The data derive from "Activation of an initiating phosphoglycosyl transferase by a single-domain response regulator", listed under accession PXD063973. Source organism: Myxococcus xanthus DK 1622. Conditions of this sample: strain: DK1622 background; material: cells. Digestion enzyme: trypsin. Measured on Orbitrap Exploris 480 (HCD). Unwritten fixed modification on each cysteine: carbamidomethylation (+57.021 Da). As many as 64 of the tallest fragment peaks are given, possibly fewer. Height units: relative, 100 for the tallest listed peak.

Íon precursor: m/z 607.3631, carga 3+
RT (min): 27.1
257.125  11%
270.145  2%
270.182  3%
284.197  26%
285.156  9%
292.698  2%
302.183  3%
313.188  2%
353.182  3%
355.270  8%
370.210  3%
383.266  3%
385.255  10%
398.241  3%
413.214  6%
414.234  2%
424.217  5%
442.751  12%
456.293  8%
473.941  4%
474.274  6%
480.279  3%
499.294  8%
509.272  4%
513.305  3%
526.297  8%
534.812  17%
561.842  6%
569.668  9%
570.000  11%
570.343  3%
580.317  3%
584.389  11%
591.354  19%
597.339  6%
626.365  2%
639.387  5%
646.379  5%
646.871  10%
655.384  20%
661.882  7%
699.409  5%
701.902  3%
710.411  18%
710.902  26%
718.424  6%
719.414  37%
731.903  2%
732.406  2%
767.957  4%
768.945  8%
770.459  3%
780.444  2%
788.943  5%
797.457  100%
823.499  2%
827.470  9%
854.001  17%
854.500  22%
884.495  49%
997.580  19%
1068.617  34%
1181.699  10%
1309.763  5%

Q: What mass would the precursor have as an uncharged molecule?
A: 1819.067 Da = 3 × (m/z − 1.00728).

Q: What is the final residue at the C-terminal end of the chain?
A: Arginine (R)

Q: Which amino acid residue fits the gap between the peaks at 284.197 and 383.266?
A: The residue matching the gap of 99.069 is valine (V), residue mass 99.068.

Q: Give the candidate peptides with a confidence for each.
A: ILGVQQIAIGGADKAPLR, very high, 99%

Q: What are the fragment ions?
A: y3 at 385.255; y4 at 456.293; y5 at 584.389; y5++ at 292.698; y6 at 699.409; y7 at 770.459; y8 at 827.470; y9 at 884.495; y9++ at 442.751; y10 at 997.580; y10++ at 499.294; y11 at 1068.617; y11++ at 534.812; y12 at 1181.699; y12++ at 591.354; y13 at 1309.763; y13++ at 655.384; y14++ at 719.414; y15++ at 768.945; y16++ at 797.457; y17++ at 854.001; y17+++ at 569.668; b3 at 284.197; b4 at 383.266; b6 at 639.387; b8 at 823.499; b15++ at 718.424; y11-NH3++ at 526.297; y13-H2O++ at 646.379; y13-NH3++ at 646.871; y14-H2O++ at 710.411; y14-NH3++ at 710.902; y16-NH3++ at 788.943; a4 at 355.270; int(QQ) at 257.125; int(LGV) at 270.182; int(GVQ) at 285.156; int(QIA) at 313.188; int(QQI) at 370.210; int(LGVQ) at 398.241; int(GVQQ) at 413.214; y17+++ iso1 at 570.000; y17++ iso1 at 854.500